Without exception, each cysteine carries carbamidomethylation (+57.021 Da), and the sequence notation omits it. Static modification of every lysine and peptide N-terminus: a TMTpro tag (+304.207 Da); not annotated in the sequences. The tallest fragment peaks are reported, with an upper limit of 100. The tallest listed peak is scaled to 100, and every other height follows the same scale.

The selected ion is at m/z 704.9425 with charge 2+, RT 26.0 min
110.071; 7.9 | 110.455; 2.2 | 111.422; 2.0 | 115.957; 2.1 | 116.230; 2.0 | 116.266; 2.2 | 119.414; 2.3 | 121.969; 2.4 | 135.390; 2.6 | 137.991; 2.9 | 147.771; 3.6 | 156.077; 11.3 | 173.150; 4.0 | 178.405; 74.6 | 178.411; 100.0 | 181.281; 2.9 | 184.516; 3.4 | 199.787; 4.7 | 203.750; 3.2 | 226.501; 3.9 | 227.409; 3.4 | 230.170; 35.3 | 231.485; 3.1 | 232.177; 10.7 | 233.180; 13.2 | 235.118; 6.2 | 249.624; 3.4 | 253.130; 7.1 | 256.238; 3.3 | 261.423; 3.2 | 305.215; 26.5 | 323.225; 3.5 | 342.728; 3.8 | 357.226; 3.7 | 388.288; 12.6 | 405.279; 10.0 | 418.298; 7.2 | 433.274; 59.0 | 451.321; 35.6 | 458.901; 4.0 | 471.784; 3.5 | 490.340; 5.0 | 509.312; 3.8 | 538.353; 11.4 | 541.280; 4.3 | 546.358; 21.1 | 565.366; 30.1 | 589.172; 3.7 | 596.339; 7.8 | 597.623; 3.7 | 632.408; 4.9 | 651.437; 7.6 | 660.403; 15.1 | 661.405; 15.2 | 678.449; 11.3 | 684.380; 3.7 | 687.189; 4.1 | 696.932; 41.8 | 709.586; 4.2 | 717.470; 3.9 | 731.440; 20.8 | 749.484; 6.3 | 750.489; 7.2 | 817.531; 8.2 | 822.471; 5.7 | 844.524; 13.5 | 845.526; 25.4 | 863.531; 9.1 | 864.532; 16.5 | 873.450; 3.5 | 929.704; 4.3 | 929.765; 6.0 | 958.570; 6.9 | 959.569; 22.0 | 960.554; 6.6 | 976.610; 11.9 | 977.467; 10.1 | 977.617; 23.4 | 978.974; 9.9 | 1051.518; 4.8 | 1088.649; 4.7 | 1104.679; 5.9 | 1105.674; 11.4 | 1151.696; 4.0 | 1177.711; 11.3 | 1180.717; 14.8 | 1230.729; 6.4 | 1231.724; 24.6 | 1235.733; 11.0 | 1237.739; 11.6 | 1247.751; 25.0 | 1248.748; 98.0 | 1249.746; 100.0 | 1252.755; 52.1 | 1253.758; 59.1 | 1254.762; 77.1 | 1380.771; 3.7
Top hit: QLNALNK (confidence 0.99)
Formula: C50[13C]14H111N13[15N]4O17; Theoretical neutral mass: 1407.8695 Da; Error: +0.7 ppm; Bond coverage: 6 of 6; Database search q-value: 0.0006
Matched peaks:
ion	m/z
cleaved tag	305.215
a(1)	405.279
b(1)	433.274
y(1)	451.321
b(2)	546.358
y(2)	565.366
a(3)	632.408
b(3)	660.403
y(3)	678.449
b(4)	731.440
y(4)	749.484
b(5)	844.524
y(5)	863.531
b(6)	958.570
y(6)	976.610

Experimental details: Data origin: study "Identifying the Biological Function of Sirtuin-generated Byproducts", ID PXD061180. The biological source of the sample is Homo sapiens. The sample: strain: HCT116; material: cell lysate; extract: soluble fraction after 48-58 °C heat gradient; multiplexed treatments: water control, O-acetyl-ADP-ribose, ADP-ribose, nicotinamide, NAD, AMP (1 mM each). Digestion protease: trypsin. Which instrument and fragmentation? Orbitrap Fusion Lumos and HCD.